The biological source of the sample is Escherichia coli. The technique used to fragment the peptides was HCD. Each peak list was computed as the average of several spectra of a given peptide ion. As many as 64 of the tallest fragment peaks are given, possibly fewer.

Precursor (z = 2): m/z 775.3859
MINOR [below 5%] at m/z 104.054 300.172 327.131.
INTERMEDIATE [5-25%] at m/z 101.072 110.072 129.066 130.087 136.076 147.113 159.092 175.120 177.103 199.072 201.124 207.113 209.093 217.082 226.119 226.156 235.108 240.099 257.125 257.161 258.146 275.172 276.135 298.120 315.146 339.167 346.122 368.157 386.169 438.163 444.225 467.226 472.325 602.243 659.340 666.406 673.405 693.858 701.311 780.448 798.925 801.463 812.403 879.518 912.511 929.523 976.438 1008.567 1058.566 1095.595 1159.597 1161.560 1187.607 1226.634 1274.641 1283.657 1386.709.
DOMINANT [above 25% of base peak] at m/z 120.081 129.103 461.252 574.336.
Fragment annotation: y1 +K at 147.113, y2 +Q at 275.172, y3 +W at 461.252, y4 +I at 574.336, y5 +V at 673.405, y6 +Q at 801.463, y7 +Q at 929.523, y8 +E at 1058.566, y9 +E at 1187.607, y10 +S at 1274.641, b2 +AG at 129.066, b3 +F at 276.135, b9 at 976.438, y1-H2O at 129.103, y1-NH3 at 130.087, y2-H2O at 257.161, y2-NH3 at 258.146, y3-NH3 at 444.225, a2 at 101.072, int(SE-H2O) at 199.072, int(FS-CO) at 207.113, int(SE) at 217.082, int(FS) at 235.108, int(QQ) at 257.125, int(IW) at 300.172, int(WQ) at 315.146, int(SEE) at 346.122, int(EQQ-H2O) at 368.157, int(EQQ) at 386.169, imm. F at 120.081, imm. W at 159.092
Top hit: AGFSEEQQVIWQK (99%)
Formula: C70H104N18O22
Matched intensity: 67%
Residues whose order the peaks leave open: A1-G2